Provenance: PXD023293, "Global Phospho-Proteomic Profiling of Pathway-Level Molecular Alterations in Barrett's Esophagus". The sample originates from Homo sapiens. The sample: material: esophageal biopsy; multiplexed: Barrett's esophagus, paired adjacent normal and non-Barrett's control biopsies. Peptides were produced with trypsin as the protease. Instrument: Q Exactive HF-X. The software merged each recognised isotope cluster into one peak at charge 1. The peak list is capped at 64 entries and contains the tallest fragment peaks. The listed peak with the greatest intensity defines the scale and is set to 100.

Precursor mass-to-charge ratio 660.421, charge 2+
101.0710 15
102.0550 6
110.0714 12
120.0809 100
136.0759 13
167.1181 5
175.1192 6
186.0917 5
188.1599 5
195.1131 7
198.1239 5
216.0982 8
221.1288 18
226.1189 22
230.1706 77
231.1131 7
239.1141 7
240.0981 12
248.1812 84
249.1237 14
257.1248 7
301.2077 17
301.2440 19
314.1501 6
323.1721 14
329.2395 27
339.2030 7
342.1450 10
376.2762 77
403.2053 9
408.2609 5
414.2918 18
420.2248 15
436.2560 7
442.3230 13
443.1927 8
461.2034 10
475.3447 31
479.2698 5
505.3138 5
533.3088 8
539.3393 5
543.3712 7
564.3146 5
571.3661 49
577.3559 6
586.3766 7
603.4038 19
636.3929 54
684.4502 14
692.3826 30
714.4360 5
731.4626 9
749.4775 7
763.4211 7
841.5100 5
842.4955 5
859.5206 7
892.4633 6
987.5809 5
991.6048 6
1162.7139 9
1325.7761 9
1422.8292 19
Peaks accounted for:
- 376.28: y1
- 539.34: y2
- 636.39: y3
- 749.48: y4
- 991.60: y6
- 329.24: b1
- 442.32: b2
- 571.37: b3
- 684.45: b4
- 731.46: y4-H2O
- 301.24: a1
- 543.37: a3
- 102.06: immonium E
- 136.08: immonium Y
- 230.17: tag ion
Ranking:
1) [+229.1629]-VLEIPYK[+229.1629] (0.99)
Elemental formula: C58[13C]8H108N10[15N]2O15
Monoisotopic mass: 1318.8266 Da
Explained intensity: 37%
Bonds covered: 6 of 6
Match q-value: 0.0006
Measured neutral mass: 1318.827 Da